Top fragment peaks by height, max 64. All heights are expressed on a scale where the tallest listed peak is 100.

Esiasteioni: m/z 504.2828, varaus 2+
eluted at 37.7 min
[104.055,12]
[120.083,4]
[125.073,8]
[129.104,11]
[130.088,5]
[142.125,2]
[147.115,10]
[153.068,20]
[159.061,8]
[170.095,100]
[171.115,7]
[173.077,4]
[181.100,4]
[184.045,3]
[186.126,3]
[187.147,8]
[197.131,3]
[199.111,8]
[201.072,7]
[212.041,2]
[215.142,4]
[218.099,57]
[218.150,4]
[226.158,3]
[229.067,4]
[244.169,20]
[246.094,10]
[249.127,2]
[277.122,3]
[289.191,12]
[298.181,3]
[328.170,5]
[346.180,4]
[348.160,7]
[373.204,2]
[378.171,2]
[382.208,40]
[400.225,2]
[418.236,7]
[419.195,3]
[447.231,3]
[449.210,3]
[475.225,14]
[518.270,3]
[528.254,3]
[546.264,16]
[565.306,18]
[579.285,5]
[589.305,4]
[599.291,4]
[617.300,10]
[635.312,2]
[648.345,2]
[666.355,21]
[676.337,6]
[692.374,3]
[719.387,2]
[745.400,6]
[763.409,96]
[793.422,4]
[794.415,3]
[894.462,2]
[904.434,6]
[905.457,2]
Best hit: LTTLGYDPK - 90%
Modified residues: none
Chemical formula: C46H74N10O15
Monoisotopic mass: 1006.5335 Da
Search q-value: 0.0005
Order taken from the database: G5-D7
Identified fragments: 129.104: y1-H2O+, 130.088: y1-NH3+, 147.115: y1+, 187.147: a2+, 197.131: b2-H2O+, 215.142: b2+, 226.158: y2-H2O+, 244.169: y2+, 298.181: b3-H2O+, 579.285: y5+, 692.374: y6+, 793.422: y7+, 894.462: y8+
Likely interfering peptide: NMPTFEAAK [z=2] - 246.094: b2+, 289.191: y3+, 418.236: y4+, 565.306: y5+, 666.355: y6+, 763.409: y7+

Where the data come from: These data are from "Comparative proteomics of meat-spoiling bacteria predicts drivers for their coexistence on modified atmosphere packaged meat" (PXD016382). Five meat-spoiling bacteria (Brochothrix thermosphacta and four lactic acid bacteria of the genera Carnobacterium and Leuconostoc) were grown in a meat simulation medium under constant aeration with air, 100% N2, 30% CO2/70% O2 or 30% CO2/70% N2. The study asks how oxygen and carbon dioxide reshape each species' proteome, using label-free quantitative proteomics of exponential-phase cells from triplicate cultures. The protein sample was treated with trypsin for digestion. Mass spectrometer: Q Exactive HF-X. Fragmentation method: HCD.